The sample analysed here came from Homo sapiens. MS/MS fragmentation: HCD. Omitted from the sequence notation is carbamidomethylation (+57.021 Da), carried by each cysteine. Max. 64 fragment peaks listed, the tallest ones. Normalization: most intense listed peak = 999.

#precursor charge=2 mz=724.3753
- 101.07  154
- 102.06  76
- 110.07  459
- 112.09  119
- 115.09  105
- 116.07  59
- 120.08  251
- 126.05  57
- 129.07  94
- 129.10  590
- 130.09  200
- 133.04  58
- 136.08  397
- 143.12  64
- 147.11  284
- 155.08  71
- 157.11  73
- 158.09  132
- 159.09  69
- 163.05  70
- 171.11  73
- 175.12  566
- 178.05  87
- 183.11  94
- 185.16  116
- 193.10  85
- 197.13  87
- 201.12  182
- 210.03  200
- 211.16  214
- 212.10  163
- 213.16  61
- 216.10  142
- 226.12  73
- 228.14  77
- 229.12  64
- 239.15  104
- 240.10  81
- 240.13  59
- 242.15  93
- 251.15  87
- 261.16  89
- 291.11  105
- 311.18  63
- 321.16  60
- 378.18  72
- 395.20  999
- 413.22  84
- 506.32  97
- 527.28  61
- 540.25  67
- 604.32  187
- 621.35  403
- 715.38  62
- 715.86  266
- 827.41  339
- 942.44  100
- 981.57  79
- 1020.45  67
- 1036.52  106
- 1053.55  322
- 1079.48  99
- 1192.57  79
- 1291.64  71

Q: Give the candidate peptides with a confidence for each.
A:
1) RVLHDFGLDGYR	99%

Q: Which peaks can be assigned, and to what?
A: {"395.20": "y3", "175.12": "y1", "110.07": "immonium H", "621.35": "b5", "136.08": "immonium Y", "827.41": "y7", "1053.55": "b9", "715.86": "p-NH3++", "120.08": "immonium F", "604.32": "b5-NH3", "201.12": "internal LD-CO", "158.09": "y1-NH3", "112.09": "immonium R-NH3", "185.16": "internal VL-CO", "1036.52": "b9-NH3", "239.15": "b2-NH3", "942.44": "y8", "506.32": "b4", "251.15": "internal LH", "413.22": "b7++", "1192.57": "y10", "157.11": "y1-H2O", "171.11": "internal GL", "378.18": "y3-NH3", "1291.64": "y11", "540.25": "y9++", "143.12": "internal GL-CO", "229.12": "internal LD", "527.28": "b9++", "213.16": "internal VL", "321.16": "y2-NH3"}

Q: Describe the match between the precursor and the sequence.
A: A theoretical m/z of 724.3757 puts the error at -0.5 ppm.

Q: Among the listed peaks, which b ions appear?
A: b4, b5, b7 and b9.

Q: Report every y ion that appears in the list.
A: y1, y3, y7, y8, y9, y10 and y11.

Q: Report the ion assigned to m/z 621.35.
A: What appears at m/z 621.35 is b5, namely the first 5 residues (RVLHD), charge 1+.